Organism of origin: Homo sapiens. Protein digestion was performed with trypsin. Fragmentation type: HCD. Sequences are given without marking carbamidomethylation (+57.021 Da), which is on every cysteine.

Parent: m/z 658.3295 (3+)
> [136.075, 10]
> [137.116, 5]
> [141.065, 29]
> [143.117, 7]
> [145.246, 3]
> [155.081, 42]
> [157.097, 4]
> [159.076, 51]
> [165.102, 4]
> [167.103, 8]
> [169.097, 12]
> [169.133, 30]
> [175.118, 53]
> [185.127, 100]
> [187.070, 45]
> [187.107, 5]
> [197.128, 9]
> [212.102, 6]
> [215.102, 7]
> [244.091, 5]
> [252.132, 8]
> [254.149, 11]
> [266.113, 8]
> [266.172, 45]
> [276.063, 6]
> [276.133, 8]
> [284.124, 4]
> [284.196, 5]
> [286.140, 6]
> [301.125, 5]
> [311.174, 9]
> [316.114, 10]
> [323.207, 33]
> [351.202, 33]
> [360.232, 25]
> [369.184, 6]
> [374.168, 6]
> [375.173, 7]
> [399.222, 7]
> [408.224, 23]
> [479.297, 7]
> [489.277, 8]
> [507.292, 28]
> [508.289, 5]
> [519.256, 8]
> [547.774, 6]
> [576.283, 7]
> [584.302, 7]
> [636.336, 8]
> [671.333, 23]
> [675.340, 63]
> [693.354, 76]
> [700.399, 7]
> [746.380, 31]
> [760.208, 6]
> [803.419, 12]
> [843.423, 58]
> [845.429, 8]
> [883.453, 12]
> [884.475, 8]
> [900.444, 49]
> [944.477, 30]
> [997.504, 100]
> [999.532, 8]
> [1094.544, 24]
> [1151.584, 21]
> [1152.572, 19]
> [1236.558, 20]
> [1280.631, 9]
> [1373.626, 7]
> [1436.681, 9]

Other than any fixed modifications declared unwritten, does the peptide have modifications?
Yes, it bears deamidation on Q9.

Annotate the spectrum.
175.12 y(1) +R; 360.23 y(3) +GK; 489.28 y(4) +E; 675.34 y(6) +GE; 746.38 y(7) +A; 843.42 y(8) +P; 900.44 y(9) +G; 997.50 y(10) +P; 1094.54 y(11) +P; 547.77 y(11)(2+); 1151.58 y(12) +G; 576.28 y(12)(2+); 1280.63 y(13) +Q[Deamidated]; 845.43 y(18)(2+); 187.07 b(2) +GE; 284.12 b(3) +P; 693.35 b(8); 266.11 b(3)-H2O; 519.26 b(6)-H2O; 159.08 a(2); 155.08 internal PG; 157.10 internal VG; 169.10 internal PA; 169.13 internal PV-CO; 197.13 internal PV; 252.13 internal PGP; 254.15 internal GPV; 286.14 internal GVQ[Deamidated]; 316.11 internal GEE; 351.20 internal PGPV; 408.22 internal PGPVG; 507.29 internal PGPVGV

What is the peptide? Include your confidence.
GEPGPVGVQ[Deamidated]GPPGPAGEEGKR [near certain, 99%]

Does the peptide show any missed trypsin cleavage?
1, namely after K20.

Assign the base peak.
m/z 997.504 corresponds to y(10), i.e. the last 10 residues (PGPAGEEGKR), charge 1+.

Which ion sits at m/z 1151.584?
It is y(12) at m/z 1151.584: the last 12 residues (GPPGPAGEEGKR), charge 1+.